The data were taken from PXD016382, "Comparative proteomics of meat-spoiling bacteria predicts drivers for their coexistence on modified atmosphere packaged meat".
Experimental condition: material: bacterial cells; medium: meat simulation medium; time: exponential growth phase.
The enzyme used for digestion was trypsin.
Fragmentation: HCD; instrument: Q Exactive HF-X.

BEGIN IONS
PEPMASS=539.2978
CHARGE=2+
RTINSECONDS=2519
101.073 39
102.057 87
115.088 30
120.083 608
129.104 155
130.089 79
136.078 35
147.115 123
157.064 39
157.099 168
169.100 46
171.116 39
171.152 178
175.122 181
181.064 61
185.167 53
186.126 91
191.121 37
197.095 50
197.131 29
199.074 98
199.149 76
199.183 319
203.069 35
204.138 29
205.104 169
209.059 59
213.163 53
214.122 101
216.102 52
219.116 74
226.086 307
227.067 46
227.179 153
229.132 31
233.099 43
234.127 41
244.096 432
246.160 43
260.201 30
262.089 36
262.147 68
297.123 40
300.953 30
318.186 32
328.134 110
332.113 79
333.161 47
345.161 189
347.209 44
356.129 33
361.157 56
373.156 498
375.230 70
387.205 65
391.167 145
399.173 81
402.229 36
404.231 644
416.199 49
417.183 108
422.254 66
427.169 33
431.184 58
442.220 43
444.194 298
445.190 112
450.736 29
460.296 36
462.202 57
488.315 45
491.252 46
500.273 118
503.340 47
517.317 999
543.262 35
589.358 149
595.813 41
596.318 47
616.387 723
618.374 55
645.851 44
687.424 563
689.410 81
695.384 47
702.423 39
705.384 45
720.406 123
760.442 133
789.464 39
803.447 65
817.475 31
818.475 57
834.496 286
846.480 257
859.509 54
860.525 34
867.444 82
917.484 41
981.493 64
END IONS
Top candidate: ENFAVIGTAR
Match confidence: 99%
Mods: none | Share of listed intensity explained: 55% | Neutral mass: 1076.581 Da | Order not shown by the fragments: E1-N2
Interpreted peaks: 102.057 a1 | 120.083 Imm-F | 171.116 internal AV | 175.122 y1 | 185.167 internal VI-CO | 191.121 internal FA-CO | 213.163 internal VI | 216.102 a2 | 219.116 internal FA | 226.086 b2-H2O | 227.067 b2-NH3 | 229.132 y2-NH3 | 244.096 b2 | 246.160 y2 | 318.186 internal FAV | 333.161 internal NFA | 347.209 y3 | 373.156 b3-H2O | 387.205 y4-NH3 | 391.167 b3 | 404.231 y4 | 444.194 b4-H2O | 462.202 b4 | 517.317 y5 | 543.262 b5-H2O | 616.387 y6 | 687.424 y7 | 817.475 y8-NH3 | 834.496 y8
Probably co-isolated: TMGSIETLAR (2+), giving 233.099 b2 | 460.296 y4 | 702.423 y6 | 789.464 y7 | 846.480 y8